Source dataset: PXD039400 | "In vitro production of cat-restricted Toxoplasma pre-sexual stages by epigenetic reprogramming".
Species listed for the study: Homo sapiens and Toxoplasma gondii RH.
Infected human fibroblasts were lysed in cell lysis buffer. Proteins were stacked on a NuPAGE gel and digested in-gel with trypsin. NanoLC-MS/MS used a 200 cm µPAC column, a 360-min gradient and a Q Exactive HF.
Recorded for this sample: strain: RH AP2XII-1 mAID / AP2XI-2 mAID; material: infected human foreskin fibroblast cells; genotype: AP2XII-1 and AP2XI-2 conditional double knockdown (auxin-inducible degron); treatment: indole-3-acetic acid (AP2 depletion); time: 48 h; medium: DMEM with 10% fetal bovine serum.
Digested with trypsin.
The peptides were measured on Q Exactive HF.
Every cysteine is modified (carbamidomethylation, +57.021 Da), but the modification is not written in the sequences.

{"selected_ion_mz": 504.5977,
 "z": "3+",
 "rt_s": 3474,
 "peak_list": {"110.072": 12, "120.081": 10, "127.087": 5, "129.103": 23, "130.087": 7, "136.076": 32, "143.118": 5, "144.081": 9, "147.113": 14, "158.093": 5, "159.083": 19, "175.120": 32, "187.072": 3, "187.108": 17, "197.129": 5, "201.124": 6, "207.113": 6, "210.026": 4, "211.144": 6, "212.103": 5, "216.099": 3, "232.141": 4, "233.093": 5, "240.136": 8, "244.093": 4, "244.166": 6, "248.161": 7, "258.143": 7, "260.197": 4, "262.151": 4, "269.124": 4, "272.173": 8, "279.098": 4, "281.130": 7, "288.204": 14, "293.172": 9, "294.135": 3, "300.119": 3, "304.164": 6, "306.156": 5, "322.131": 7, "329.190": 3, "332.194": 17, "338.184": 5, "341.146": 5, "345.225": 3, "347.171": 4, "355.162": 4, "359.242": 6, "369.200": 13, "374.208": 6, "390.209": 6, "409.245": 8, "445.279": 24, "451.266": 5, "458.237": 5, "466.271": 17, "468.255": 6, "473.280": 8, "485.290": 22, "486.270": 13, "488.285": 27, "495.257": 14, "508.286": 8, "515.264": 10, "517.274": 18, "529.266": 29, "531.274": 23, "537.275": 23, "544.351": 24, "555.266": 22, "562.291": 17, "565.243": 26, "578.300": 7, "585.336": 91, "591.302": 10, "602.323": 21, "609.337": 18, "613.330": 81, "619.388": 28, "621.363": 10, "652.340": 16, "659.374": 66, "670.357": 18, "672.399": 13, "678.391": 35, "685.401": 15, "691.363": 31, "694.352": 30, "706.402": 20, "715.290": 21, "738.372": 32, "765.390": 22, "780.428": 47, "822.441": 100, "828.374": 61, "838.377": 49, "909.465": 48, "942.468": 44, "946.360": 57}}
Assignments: y5 (585.336), b8 (828.374), y1 (175.120), b5 (529.266), y4 (488.285), y2 (288.204), y5^2 (293.172), y3 (359.242), b2-NH3 (211.144), y1-NH3 (158.093)
Sequence: KVGEDPSDVPEALR
Probability: 99%
Alternatives: none in contention
PTMs: none
Theoretical neutral mass: 1510.7627 Da
Precursor mass error: +5.6 ppm
Share of listed intensity explained: 16%
Cleavages seen: 7 of 13
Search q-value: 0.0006
Protein: Ubiquitin carboxyl-terminal hydrolase family 2 protein (BN1205_083190, V4ZIR0)
Location: 1225-1238
Precursor neutral mass: 1510.771 Da